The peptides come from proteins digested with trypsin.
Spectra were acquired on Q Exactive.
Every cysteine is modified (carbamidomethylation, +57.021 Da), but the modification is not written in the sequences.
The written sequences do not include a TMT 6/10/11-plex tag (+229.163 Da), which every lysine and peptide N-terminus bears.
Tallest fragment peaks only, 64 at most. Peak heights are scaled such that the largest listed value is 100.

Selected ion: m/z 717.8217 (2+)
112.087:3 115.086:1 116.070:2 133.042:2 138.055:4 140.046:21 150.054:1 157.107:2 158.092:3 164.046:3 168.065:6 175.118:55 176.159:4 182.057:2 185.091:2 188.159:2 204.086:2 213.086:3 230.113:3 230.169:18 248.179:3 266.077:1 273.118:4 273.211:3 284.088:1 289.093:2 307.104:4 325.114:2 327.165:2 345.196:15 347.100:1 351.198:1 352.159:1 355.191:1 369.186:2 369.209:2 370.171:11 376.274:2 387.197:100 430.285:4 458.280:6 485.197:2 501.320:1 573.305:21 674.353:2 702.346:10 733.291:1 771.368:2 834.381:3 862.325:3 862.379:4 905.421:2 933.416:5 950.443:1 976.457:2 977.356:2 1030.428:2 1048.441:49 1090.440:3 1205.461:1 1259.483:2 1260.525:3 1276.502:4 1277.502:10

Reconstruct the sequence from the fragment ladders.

The 2+ precursor at m/z 717.8217 corresponds to a neutral mass of 1433.629 Da.

y series, C-terminal end first, starting from the mass of water plus a proton (19.018):
y1 175.118: +156.100 = R
y3 387.197: +212.079 = possibly D + P
y(n) 733.291: +346.094 = possibly C(+57.02) + W
y(n) 862.325: +129.034 = E
y(n) 977.356: +115.031 = D
y(n) 1090.440: +113.084 = L/I
MH+ minus the last y ion: 344.20 = D with the terminal +229.16

b series, reading in from the N-terminus, initial value a proton (1.007):
b1 345.196: +344.189 = D with the terminal +229.16
b2 458.280: +113.084 = L/I
b3 573.305: +115.025 = D
b4 702.346: +129.041 = E
b5 862.379: +160.033 = C(+57.02)
b6 933.416: +71.037 = A
b7 1048.441: +115.025 = D
b9 1260.525: +212.084 = possibly D + P
MH+ minus water minus the last b ion: 156.10 = R

Partial sequence: DLDECAD<212.084>R. Mass does not tell L from I, so L stands for either.

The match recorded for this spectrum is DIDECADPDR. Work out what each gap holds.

212.084: PD, 212.080 by calculation
Whole peptide: calculated 1433.630 Da, measured 1433.629.

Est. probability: 99%
Peak assignments: immonium R-NH3 = 112.087 | immonium C(cam) = 133.042 | y1-H2O = 157.107 | y1-NH3 = 158.092 | y1 = 175.118 | internal DP-CO = 185.091 | internal DP = 213.086 | tag ion = 230.169 | y2-NH3 = 273.118 | b1 = 345.196 | internal CAD = 347.100 | y3-H2O = 369.186 | y3-NH3 = 370.171 | y3 = 387.197 | a2 = 430.285 | b2 = 458.280 | y4-NH3 = 485.197 | b3 = 573.305 | a4 = 674.353 | b4 = 702.346 | y6 = 733.291 | a5 = 834.381 | y7 = 862.325 | b5 = 862.379 | a6 = 905.421 | b6 = 933.416 | y8 = 977.356 | b7-H2O = 1030.428 | b7 = 1048.441 | y9 = 1090.440 | b9 = 1260.525